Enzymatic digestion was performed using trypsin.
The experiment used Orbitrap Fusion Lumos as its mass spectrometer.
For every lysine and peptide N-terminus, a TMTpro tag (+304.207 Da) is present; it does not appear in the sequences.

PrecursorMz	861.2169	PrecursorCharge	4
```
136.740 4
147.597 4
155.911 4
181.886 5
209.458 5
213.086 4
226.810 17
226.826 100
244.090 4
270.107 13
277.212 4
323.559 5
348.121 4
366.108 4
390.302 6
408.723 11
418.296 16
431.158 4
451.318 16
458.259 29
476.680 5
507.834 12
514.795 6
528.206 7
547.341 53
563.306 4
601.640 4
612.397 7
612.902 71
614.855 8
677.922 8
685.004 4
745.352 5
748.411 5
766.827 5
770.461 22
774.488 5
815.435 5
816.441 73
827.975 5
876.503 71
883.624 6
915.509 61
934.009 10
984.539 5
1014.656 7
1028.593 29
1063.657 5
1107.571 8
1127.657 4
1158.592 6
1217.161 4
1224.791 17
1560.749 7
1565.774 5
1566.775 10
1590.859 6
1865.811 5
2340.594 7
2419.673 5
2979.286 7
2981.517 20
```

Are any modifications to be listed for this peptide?
No, none.

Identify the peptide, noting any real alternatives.
IEPGDVLVTDMTDPDWEPIMKK
Confidence: confident, 99%

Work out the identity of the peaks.
451.32 y1, 883.62 y2, 1014.66 y3, 507.83 y3 2+, 1224.79 y5, 612.90 y5 2+, 770.46 y7 2+, 827.98 y8 2+, 876.50 y9 2+, 934.01 y10 2+, 984.54 y11 2+, 1107.57 y13 2+, 418.30 b1, 547.34 b2, 816.44 b5, 915.51 b6, 1028.59 b7, 1127.66 b8, 390.30 a1, 213.09 int. DP, 270.11 int. PGD, 348.12 int. TDM, 431.16 int. DWE, 528.21 int. PDWE, 774.49 int. PIMK

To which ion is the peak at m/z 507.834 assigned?
m/z 507.834 represents y3 2+, namely the last 3 residues (MKK), charge 2+.

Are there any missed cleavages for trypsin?
Missed cleavage count: 1; located after K21.

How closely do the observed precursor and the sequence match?
The calculated m/z is 861.2171, so the error is -0.2 ppm.

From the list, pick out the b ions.
b1, b2, b5, b6, b7 and b8.